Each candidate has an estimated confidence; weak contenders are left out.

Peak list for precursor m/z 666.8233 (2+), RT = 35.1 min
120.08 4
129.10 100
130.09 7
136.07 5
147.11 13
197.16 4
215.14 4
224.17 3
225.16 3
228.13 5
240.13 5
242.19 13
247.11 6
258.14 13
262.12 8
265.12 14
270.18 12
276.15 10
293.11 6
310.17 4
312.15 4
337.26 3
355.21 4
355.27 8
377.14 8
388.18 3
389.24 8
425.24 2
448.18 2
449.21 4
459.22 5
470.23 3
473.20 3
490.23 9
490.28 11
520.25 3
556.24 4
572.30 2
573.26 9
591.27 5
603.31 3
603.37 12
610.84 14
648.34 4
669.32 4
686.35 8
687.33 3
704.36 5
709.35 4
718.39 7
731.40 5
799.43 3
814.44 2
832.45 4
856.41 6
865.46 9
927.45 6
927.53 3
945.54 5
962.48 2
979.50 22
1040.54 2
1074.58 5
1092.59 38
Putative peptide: EYLAFNADVYK
Probability correct: 99%
Next best: none close
Modifications: none | Elemental formula: C63H89N13O19 | Calculated monoisotopic mass: 1331.6398 Da | Error: -5.8 ppm | Matched intensity: 35% | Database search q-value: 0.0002 | From protein: GldA (gldA, A5FJR5) | Protein positions: 94-104 | Order not shown by the fragments: E1-Y2, N6-V9
Peak assignments: 129.10 is y1-H2O; 265.12 is a2; 147.11 is y1; 130.09 is y1-NH3; 856.41 is y7; 927.45 is y8; 293.11 is b2; 459.22 is b4-H2O; 136.07 is imm. Y; 310.17 is y2; 709.35 is y6; 120.08 is imm. F; 388.18 is b3-H2O; 1040.54 is y9
Probably co-isolated: IKLNFDLTIEK/2 at m/z 667.39, with 242.19 is b2; 276.15 is y2; 355.27 is b3; 389.24 is y3; 490.28 is y4; 603.37 is y5; 718.39 is y6; 731.40 is b6; 865.46 is y7; 945.54 is b8; 979.50 is y8; 1092.59 is y9

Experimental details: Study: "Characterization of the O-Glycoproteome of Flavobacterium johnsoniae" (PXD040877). The material is from Flavobacterium johnsoniae UW101. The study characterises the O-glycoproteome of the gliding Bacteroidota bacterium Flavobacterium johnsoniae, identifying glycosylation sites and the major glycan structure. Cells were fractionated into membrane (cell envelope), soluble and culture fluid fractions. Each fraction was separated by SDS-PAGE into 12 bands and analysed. The sample: strain: UW101; material: soluble fraction; extract: SDS-PAGE gel bands, trypsin digest. Protein cleavage by trypsin. The peptides were measured on Orbitrap Fusion Lumos.